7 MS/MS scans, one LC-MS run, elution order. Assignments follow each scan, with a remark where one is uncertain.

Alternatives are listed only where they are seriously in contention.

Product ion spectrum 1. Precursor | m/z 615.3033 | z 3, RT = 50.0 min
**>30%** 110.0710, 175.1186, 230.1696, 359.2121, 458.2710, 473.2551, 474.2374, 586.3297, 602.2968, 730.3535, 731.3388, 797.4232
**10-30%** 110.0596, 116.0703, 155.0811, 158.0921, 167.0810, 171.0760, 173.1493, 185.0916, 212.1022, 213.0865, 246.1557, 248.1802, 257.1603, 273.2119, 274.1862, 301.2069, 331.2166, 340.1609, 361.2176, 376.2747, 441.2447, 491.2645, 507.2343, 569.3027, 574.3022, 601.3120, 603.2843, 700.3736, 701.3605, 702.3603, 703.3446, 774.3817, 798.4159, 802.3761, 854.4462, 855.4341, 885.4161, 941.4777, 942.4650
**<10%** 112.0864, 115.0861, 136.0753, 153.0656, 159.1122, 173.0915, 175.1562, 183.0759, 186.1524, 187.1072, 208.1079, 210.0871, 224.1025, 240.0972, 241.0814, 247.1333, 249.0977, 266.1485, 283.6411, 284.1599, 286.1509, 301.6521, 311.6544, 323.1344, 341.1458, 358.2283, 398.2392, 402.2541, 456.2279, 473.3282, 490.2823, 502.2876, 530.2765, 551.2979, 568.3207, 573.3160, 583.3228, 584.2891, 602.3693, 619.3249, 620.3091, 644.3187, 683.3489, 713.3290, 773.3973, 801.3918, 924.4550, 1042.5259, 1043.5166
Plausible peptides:
* (tmt)-EN(deam)QQ(deam)ATSGPNQPSVR: 50%
* (tmt)-ENQ(deam)Q(deam)ATSGPNQPSVR: 45%
These differ only in where the modification sits.
What each peak is for the first candidate: 112.0864 imm R-NH3, 155.0811 internal-GP, 158.0921 y1-NH3, 159.1122 internal-SV-CO, 167.0810 internal-PS-H2O, 173.0915 internal-AT, 175.1186 y1, 185.0916 internal-PS, 187.1072 internal-SV, 212.1022 internal-PN, 230.1696 whole tag, 257.1603 y2-NH3, 266.1485 internal-PSV-H2O, 274.1862 y2, 284.1599 internal-PSV, 331.2166 a1, 340.1609 internal-PNQ, 359.2121 b1, 361.2176 y3, 441.2447 y4-NH3, 456.2279 b2-H2O, 458.2710 y4, 474.2374 b2, 568.3207 y5-H2O, 569.3027 y5-NH3, 574.3022 a3, 584.2891 b3-H2O, 586.3297 y5, 602.2968 b3, 683.3489 y6-NH3, 700.3736 y6, 703.3446 a4, 713.3290 b4-H2O, 731.3388 b4, 774.3817 a5, 797.4232 y7, 802.3761 b5, 854.4462 y8, 885.4161 b6-H2O, 924.4550 y9-NH3, 941.4777 y9, 1042.5259 y10

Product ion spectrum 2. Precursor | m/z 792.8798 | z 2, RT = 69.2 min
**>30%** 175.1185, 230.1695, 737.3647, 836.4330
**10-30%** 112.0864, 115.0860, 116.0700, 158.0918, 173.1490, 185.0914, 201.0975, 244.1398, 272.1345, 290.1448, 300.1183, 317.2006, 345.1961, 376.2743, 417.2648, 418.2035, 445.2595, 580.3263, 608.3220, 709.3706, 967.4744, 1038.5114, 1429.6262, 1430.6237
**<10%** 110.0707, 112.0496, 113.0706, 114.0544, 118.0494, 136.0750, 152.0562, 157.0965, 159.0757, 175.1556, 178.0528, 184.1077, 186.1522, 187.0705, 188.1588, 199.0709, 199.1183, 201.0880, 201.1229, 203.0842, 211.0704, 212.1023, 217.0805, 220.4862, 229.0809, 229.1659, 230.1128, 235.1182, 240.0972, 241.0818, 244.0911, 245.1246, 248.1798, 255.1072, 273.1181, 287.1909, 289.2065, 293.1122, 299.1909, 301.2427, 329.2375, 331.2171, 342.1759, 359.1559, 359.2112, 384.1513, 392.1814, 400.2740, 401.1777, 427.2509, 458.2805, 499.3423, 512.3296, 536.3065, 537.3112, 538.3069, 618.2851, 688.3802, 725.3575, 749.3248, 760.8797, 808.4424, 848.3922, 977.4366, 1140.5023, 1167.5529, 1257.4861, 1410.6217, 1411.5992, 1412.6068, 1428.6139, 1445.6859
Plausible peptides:
* (tmt)-SQYEVMAEQN(deam)R: 99%
Elemental formula: C63[13C]4H106N17[15N]O24S
Bond coverage: 10 of 10
What each peak is: 112.0864 imm R-NH3, 136.0750 imm Y, 158.0918 y1-NH3, 175.1185 y1, 201.0880 internal-AE, 203.0842 internal-MA, 230.1695 whole tag, 244.0911 internal-QN(deam), 272.1345 y2-H2O, 273.1181 y2-NH3, 289.2065 a1, 290.1448 y2, 293.1122 internal-YE, 317.2006 b1, 392.1814 internal-YEV, 401.1777 y3-NH3, 417.2648 a2, 418.2035 y3, 427.2509 b2-H2O, 445.2595 b2, 580.3263 a3, 608.3220 b3, 618.2851 y5, 709.3706 a4, 737.3647 b4, 749.3248 y6, 808.4424 a5, 836.4330 b5, 848.3922 y7, 967.4744 b6, 977.4366 y8, 1038.5114 b7, 1140.5023 y9, 1167.5529 b8

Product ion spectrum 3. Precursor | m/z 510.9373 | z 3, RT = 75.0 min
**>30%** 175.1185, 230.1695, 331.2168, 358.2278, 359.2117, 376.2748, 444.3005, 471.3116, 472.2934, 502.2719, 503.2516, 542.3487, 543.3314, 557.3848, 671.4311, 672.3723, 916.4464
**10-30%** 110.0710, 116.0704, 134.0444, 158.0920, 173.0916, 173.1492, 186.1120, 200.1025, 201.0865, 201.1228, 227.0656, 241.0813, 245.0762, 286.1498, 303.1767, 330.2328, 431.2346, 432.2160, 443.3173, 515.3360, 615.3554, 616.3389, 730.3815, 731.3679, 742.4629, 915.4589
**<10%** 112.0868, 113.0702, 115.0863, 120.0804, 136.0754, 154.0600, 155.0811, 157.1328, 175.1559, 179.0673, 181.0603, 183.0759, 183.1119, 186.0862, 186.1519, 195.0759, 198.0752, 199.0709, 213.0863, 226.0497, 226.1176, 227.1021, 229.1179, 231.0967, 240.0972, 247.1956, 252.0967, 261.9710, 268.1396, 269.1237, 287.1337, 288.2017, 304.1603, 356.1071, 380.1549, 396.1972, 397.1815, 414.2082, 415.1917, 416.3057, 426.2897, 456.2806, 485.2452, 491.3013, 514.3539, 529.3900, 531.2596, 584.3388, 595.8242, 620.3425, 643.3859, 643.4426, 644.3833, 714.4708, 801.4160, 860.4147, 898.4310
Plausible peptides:
* (tmt)-Q(deam)LAEEDLAQQR: 90%
Elemental formula: C61[13C]4H108N17[15N]O24
Bond coverage: 10 of 10
What each peak is: 112.0868 imm R-NH3, 158.0920 y1-NH3, 175.1185 y1, 230.1695 whole tag, 286.1498 y2-NH3, 303.1767 y2, 331.2168 a1, 359.2117 b1, 414.2082 y3-NH3, 431.2346 y3, 444.3005 a2, 472.2934 b2, 485.2452 y4-NH3, 502.2719 y4, 515.3360 a3, 543.3314 b3, 615.3554 y5, 644.3833 a4, 672.3723 b4, 730.3815 y6, 801.4160 b5, 898.4310 b6-H2O, 916.4464 b6

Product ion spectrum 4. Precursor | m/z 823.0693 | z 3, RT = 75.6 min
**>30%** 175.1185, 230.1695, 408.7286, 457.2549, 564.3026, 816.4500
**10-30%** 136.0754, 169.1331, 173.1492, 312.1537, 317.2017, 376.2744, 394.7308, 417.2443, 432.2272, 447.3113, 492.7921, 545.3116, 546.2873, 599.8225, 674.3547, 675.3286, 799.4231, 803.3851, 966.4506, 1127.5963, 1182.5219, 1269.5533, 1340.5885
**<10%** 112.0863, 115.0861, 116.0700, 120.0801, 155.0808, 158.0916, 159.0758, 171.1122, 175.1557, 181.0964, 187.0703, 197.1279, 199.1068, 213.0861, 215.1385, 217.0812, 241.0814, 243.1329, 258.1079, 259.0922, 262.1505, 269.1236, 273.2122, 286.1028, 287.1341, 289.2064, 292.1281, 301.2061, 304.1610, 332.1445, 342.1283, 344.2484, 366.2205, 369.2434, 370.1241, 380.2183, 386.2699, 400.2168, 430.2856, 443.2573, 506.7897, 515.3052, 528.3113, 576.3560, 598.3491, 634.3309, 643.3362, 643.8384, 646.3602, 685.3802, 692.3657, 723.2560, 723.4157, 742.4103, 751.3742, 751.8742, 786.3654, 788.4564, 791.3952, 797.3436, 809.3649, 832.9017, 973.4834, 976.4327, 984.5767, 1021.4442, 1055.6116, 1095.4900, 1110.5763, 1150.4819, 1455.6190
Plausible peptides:
* (tmt)-RQTSGGPVDASSEYQQ(deam)ELER: 95%
Elemental formula: C99[13C]4H164N29[15N]O40
Bond coverage: 16 of 19
What each peak is: 112.0863 imm R-NH3, 136.0754 imm Y, 155.0808 internal-GP, 158.0916 y1-NH3, 159.0758 internal-AS, 169.1331 internal-PV-CO, 175.1185 y1, 187.0703 internal-DA, 197.1279 internal-PV, 215.1385 internal-EL-CO, 217.0812 internal-SE, 230.1695 whole tag, 241.0814 internal-Q(deam)E-H2O, 243.1329 internal-EL, 258.1079 internal-QQ(deam), 259.0922 internal-Q(deam)E, 287.1341 y2-NH3, 292.1281 internal-YQ, 304.1610 y2, 312.1537 internal-PVD, 380.2183 b5 2+, 386.2699 b1, 400.2168 y3-NH3, 408.7286 b6 2+, 417.2443 y3, 457.2549 b7 2+, 506.7897 b8 2+, 546.2873 y4, 564.3026 b9 2+, 598.3491 b3-NH3, 599.8225 b10 2+, 634.3309 b11-H2O 2+, 643.3362 b11 2+, 643.8384 b11 2+ 13C, 675.3286 y5, 685.3802 b4-NH3, 751.3742 b13 2+, 751.8742 b13 2+ 13C, 786.3654 y6-NH3, 788.4564 a6, 799.4231 b6-NH3, 803.3851 y6, 816.4500 b6, 832.9017 b14 2+, 966.4506 y7, 1095.4900 y8, 1110.5763 b9-NH3, 1127.5963 b9, 1182.5219 y9, 1269.5533 y10, 1340.5885 y11, 1455.6190 y12

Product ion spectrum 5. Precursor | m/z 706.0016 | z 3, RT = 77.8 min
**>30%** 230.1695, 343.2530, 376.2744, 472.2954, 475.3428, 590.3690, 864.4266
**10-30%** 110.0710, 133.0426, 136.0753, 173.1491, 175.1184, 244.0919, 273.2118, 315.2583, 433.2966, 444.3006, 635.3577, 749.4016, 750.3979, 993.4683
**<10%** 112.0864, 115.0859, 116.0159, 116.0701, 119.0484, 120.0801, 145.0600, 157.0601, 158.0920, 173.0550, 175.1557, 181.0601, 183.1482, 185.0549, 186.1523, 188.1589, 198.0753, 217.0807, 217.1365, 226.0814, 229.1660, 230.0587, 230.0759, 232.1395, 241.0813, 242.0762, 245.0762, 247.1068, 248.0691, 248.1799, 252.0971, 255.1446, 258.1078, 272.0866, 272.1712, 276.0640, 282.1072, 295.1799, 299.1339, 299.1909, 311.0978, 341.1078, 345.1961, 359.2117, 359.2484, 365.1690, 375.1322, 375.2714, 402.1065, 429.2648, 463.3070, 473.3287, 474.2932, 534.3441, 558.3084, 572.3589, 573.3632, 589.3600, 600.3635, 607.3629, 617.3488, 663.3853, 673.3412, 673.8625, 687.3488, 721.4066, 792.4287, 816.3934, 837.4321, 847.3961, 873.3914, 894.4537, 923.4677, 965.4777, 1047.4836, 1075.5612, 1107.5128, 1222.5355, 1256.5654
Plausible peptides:
* (tmt)-IEYNDQ(deam)NDGSC(cam)DVK(tmt): 90%
* (tmt)-IEYNDQN(deam)DGSC(cam)DVK(tmt): 5%
These differ only in where the modification sits.
Elemental formula: C82[13C]8H140N20[15N]2O34S
Bond coverage: 13 of 13
What each peak is for the first candidate: 133.0426 imm C(cam), 136.0753 imm Y, 145.0600 internal-GS, 173.0550 internal-DG, 217.0807 internal-DQ(deam)-CO, 230.0587 internal-SC(cam)-H2O, 230.0759 internal-ND, 230.1695 whole tag, 244.0919 internal-Q(deam)N, 245.0762 internal-DQ(deam), 248.0691 internal-SC(cam), 276.0640 internal-C(cam)D, 315.2583 a1, 343.2530 b1, 359.2484 y1-NH3, 375.1322 internal-C(cam)DV, 376.2744 y1, 444.3006 a2, 472.2954 b2, 475.3428 y2, 572.3589 y3-H2O, 590.3690 y3, 607.3629 a3, 617.3488 b3-H2O, 635.3577 b3, 721.4066 a4, 749.4016 b4, 750.3979 y4, 837.4321 y5, 847.3961 b5-NH3, 864.4266 b5, 894.4537 y6, 965.4777 a6, 993.4683 b6, 1107.5128 b7, 1222.5355 b8

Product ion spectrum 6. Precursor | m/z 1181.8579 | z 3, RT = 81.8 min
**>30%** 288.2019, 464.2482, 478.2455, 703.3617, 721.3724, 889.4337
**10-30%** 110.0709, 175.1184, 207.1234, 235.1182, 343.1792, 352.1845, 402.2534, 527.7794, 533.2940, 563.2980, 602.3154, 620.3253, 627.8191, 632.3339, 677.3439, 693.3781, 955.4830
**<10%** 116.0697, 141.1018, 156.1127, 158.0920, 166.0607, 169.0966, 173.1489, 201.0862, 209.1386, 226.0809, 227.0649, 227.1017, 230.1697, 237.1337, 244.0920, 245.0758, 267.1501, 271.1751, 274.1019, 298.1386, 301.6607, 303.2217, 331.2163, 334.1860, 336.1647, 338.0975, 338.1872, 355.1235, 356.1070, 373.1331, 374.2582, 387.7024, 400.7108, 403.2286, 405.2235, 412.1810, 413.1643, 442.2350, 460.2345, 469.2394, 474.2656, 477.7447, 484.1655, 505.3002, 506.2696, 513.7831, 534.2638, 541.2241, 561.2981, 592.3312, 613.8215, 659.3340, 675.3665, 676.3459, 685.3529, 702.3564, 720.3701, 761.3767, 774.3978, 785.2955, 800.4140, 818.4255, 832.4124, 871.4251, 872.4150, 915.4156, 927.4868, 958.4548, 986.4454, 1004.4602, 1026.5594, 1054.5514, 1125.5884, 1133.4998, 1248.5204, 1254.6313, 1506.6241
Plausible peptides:
* (tmt)-TAMSTPHVAEPAENEQDEQ(deam)DEN(deam)GAEASADLR: 45%
* (tmt)-TAMSTPHVAEPAENEQDEQDEN(deam)GAEASADLR as its M+1 isotope: 35%
* (tmt)-TAMSTPHVAEPAEN(deam)EQDEQDEN(deam)GAEASADLR: 10%
* (tmt)-TAMSTPHVAEPAENEQ(deam)DEQDEN(deam)GAEASADLR: 5%
What each peak is for the first candidate: 110.0709 imm H, 141.1018 internal-PA-CO, 158.0920 y1-NH3, 169.0966 internal-PA, 175.1184 y1, 201.0862 internal-AE, 207.1234 internal-PH-CO, 209.1386 internal-HV-CO, 226.0809 internal-EN-H2O, 227.0649 internal-DE-H2O, 227.1017 internal-EP, 230.1697 whole tag, 235.1182 internal-PH, 237.1337 internal-HV, 244.0920 internal-EN, 245.0758 internal-DE, 271.1751 y2-NH3, 274.1019 internal-SAD, 288.2019 y2, 298.1386 internal-AEP, 303.2217 a1, 331.2163 b1, 334.1860 internal-PHV, 336.1647 internal-TPH, 355.1235 internal-ENE-H2O, 373.1331 internal-ENE, 374.2582 a2, 402.2534 b2, 403.2286 y3, 405.2235 internal-PHVA, 412.1810 internal-PAEN, 469.2394 b7-H2O 2+, 474.2656 y4, 478.2455 b7 2+, 505.3002 a3, 527.7794 b8 2+, 533.2940 b3, 534.2638 internal-PHVAE, 541.2241 internal-PAENE, 561.2981 y5, 563.2980 b9 2+, 592.3312 a4, 602.3154 b4-H2O, 620.3253 b4, 627.8191 b10 2+, 632.3339 y6, 676.3459 b11 2+, 693.3781 a5, 703.3617 b5-H2O, 721.3724 b5, 761.3767 y7, 800.4140 b6-H2O, 818.4255 b6, 832.4124 y8, 871.4251 y9-H2O, 872.4150 y9-NH3, 889.4337 y9, 927.4868 a7, 955.4830 b7, 986.4454 y10-H2O, 1004.4602 y10, 1026.5594 a8, 1054.5514 b8, 1125.5884 b9, 1133.4998 y11, 1248.5204 y12, 1254.6313 b10, 1506.6241 y14

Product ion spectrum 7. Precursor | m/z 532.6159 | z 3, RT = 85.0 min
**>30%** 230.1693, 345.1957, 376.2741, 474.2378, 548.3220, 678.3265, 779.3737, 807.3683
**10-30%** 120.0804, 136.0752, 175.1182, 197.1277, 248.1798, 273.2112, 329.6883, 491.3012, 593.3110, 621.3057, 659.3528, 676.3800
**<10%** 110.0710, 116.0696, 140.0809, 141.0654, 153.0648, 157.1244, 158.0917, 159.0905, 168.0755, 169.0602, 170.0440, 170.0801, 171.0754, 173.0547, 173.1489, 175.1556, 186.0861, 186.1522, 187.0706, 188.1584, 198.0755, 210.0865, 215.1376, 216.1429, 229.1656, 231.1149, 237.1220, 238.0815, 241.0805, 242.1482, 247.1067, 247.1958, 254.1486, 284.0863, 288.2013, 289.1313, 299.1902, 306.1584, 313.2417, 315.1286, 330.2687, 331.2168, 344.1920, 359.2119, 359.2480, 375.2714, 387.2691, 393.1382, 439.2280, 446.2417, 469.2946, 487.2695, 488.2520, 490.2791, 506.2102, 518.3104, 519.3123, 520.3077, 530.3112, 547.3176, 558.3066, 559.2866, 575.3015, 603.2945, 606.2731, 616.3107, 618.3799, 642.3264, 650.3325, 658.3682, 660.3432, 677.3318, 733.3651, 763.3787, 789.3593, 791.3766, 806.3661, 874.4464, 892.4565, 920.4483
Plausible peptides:
* (tmt)-N(deam)EFGEIQGDK(tmt): 99%
Elemental formula: C64[13C]8H112N14[15N]2O24
Bond coverage: 9 of 9
What each peak is: 120.0804 imm F, 158.0917 internal-QG-CO, 169.0602 internal-GE-H2O, 173.0547 internal-GD, 186.0861 internal-QG, 187.0706 internal-GE, 230.1693 whole tag, 242.1482 internal-IQ, 329.6883 y4-H2O 2+, 345.1957 b1, 359.2480 y1-NH3, 376.2741 y1, 446.2417 a2, 474.2378 b2, 491.3012 y2, 530.3112 y3-H2O, 548.3220 y3, 593.3110 a3, 603.2945 b3-H2O, 621.3057 b3, 650.3325 a4, 658.3682 y4-H2O, 659.3528 y4-NH3, 676.3800 y4, 678.3265 b4, 779.3737 a5, 789.3593 b5-H2O, 807.3683 b5, 892.4565 a6, 920.4483 b6

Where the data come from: Sample: Homo sapiens. Cells treated with JPH203 for 1 day; proteins digested, TMT-labelled, phosphopeptides enriched by immobilized metal affinity chromatography (IMAC) or whole proteome analysed; fractionated; LC-MS/MS on Q Exactive with MS2-based TMT quantitation. Sample conditions: strain: HuCCT1; material: biliary tract cancer cells; extract: whole proteome. Proteolytic enzyme: trypsin. Tandem mass spectra were obtained on Q Exactive.